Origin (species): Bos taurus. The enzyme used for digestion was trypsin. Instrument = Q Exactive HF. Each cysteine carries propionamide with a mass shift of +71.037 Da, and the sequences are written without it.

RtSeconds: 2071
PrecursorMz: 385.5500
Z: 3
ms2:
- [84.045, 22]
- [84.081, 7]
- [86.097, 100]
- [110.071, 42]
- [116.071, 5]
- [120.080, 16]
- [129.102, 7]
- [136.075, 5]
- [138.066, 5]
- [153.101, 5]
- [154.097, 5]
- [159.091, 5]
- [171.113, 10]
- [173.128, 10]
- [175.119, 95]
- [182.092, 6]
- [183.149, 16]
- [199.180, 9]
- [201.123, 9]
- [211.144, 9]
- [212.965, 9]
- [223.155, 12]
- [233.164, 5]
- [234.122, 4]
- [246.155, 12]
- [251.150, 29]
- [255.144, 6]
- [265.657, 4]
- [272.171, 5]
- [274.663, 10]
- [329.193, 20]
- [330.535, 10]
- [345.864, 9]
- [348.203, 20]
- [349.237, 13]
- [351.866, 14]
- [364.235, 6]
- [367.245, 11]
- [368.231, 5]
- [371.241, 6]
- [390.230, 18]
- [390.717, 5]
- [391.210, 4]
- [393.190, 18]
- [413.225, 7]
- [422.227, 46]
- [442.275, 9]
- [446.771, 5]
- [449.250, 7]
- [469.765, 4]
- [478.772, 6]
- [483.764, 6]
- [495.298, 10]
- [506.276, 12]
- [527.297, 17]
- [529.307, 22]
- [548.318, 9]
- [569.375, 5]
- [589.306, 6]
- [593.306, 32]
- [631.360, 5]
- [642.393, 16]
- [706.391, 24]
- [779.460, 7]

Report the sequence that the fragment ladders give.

Converting the precursor at m/z 385.5500 (3+) to neutral mass gives 1153.628 Da.

Start at 19.018 (water plus a proton) and follow the y series from the C-terminus:
y1 175.119: +156.101 = R
y2 246.155: +71.036 = A
y3 393.190: +147.035 = M(+15.99)
y4 506.276: +113.086 = L/I
y5 593.306: +87.030 = S
y6 706.391: +113.085 = L/I
Intact peptide (MH+) less the final y ion: 448.24 = a stretch that the mass alone does not identify

Reading, N- to C-terminus: {448.24}LSLM[Oxidation]AR (unresolved stretches are given as masses). L stands for leucine or isoleucine, which have the same mass.

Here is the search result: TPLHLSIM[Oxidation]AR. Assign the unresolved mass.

TPLH accounts for the 448.24 gap (calc. 448.243).
Total: 1153.628 Da calculated, 1153.628 Da from the precursor.

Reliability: secure, 99%
Interpreted peaks: 175.119: y1 | 246.155: y2 | 393.190: y3 | 506.276: y4 | 593.306: y5 | 706.391: y6 | 422.227: y7^2+ | 478.772: y8^2+ | 527.297: y9^2+ | 351.866: y9^3+ | 449.250: b4 | 329.193: y3-CH4SO | 442.275: y4-CH4SO | 529.307: y5-CH4SO | 642.393: y6-CH4SO | 390.230: y7-CH4SO^2+ | 413.225: y7-H2O^2+ | 446.771: y8-CH4SO^2+ | 469.765: y8-H2O^2+ | 495.298: y9-CH4SO^2+ | 631.360: b6-H2O | 171.113: a2 | 173.128: int(LS-CO) | 183.149: int(PL-CO) | 201.123: int(LS) | 211.144: int(PL) | 223.155: int(LH-CO) | 251.150: int(LH) | 348.203: int(PLH) | 364.235: int(LHL) | 548.318: int(PLHLS) | 86.097: imm L/I | 110.071: imm H